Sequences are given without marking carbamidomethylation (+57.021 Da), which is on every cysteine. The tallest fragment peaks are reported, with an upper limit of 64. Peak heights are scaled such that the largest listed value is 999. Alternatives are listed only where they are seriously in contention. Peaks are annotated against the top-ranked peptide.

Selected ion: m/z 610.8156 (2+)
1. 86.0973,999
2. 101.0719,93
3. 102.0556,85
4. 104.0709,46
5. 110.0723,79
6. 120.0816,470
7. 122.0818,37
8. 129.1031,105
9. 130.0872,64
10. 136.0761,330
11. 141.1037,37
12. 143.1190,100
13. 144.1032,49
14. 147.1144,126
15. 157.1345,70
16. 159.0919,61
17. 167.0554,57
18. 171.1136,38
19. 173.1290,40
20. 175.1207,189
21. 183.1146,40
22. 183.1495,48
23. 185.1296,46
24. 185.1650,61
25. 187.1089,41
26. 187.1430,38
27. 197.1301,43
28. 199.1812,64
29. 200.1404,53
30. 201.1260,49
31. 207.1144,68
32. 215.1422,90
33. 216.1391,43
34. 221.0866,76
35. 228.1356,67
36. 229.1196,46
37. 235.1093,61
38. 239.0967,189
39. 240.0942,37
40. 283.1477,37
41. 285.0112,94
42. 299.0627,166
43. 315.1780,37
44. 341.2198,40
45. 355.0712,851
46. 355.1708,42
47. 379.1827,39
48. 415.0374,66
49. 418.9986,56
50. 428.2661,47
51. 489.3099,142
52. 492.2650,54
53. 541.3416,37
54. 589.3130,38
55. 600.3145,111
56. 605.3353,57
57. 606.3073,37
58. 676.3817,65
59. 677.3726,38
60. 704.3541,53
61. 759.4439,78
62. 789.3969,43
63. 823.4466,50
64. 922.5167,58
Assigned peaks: y1 +R at 175.1207, y3 +GM(ox) at 379.1827, y4 +I at 492.2650, y5 +L at 605.3353, y6 +A at 676.3817, y7 +F at 823.4466, b2 +FS at 235.1093, y3-CH4SO at 315.1780, y4-CH4SO at 428.2661, y8-CH4SO at 922.5167, a2 at 207.1144, L/I immonium at 86.0973, F immonium at 120.0816, Y immonium at 136.0761
Possible peptides:
#1 FSYFALIGM(ox)R (99%)
Mods: oxidation on M9
Chemical formula: C58H85N13O14S
Monoisotopic mass: 1219.6060 Da
Matched intensity: 38%
Bonds covered: 7 of 9
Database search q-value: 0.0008
From protein: Inward rectifier potassium channel 16 (KCNJ16, Q9NPI9)
Position in protein: 184-193
Residues whose order the peaks leave open: F1-S2, G8-M9

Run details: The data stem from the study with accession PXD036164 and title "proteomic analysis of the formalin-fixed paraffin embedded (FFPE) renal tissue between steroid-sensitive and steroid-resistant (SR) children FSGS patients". Sample organism: Homo sapiens. Sample details: material: kidney biopsy, formalin-fixed paraffin-embedded; clinical group: focal segmental glomerulosclerosis (children). Digestion was done with trypsin. Instrument: Q Exactive HF; fragmentation: HCD.